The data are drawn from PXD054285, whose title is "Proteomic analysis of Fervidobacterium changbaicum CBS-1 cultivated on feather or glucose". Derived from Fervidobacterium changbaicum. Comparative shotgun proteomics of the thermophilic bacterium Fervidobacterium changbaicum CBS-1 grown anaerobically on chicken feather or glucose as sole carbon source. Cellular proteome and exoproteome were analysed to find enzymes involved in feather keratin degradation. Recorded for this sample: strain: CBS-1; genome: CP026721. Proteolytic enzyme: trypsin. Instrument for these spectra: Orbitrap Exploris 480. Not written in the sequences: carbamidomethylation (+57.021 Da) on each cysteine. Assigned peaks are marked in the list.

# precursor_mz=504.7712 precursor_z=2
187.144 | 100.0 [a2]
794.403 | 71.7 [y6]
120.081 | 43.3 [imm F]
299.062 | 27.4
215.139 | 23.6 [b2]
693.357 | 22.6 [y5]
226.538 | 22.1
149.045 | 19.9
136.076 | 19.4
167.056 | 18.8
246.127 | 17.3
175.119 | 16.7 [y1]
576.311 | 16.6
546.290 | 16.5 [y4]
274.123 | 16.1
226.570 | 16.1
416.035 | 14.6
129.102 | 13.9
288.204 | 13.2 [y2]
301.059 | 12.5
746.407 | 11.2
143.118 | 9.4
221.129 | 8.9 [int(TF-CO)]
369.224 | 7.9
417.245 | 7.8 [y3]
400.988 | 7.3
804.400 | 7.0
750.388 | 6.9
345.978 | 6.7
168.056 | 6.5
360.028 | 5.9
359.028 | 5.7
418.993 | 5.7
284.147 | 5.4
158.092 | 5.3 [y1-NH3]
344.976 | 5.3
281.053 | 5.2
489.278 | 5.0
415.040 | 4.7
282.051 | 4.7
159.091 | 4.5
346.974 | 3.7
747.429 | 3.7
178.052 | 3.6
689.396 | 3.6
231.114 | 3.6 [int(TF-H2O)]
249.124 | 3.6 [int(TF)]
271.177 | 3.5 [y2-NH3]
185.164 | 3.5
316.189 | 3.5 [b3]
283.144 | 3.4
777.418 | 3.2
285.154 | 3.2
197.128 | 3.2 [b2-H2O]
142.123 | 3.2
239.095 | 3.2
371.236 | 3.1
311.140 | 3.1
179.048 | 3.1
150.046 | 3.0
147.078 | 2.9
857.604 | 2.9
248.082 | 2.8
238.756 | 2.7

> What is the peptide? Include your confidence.
TLTFEELR
Assignment confidence: confident, 99%

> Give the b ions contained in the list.
b2 and b3.

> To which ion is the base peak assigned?
m/z 187.144 is assigned as a2, that is, the first 2 residues (TL), charge 1+, minus CO.